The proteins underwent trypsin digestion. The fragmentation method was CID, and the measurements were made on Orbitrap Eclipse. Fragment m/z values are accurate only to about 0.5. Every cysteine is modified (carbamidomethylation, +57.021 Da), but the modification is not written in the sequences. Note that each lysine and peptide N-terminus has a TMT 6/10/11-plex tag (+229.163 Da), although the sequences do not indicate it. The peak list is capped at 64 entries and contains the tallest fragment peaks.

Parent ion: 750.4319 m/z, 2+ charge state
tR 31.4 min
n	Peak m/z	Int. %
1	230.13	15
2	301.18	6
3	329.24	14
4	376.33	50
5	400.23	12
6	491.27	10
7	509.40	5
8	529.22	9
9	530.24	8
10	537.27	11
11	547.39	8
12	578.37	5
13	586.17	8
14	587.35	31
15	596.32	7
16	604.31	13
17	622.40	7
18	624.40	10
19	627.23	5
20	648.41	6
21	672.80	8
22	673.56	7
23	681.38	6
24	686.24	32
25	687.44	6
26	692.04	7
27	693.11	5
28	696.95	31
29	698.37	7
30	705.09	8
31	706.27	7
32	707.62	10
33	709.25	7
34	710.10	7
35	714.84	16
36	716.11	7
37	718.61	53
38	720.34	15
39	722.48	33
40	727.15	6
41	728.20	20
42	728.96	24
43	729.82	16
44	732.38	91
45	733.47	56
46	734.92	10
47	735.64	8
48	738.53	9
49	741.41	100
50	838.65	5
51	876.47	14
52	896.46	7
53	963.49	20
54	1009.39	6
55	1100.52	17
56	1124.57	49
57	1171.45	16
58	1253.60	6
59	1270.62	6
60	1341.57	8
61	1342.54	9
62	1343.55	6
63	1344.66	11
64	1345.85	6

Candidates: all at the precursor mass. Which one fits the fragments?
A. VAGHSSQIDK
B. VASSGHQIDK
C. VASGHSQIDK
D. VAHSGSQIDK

D, that is, VAHSGSQIDK.

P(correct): 0.99
What each peak is:
376.33	y1
491.27	y2
604.31	y3
732.38	y4
876.47	y6
963.49	y7
1100.52	y8
1171.45	y9
329.24	b1
400.23	b2
537.27	b3
624.40	b4
681.38	b5
896.46	b7
1009.39	b8
1124.57	b9
587.35	y3-NH3
301.18	a1
509.40	a3
596.32	a4
741.41	precursor-H2O++
733.47	y4 isotope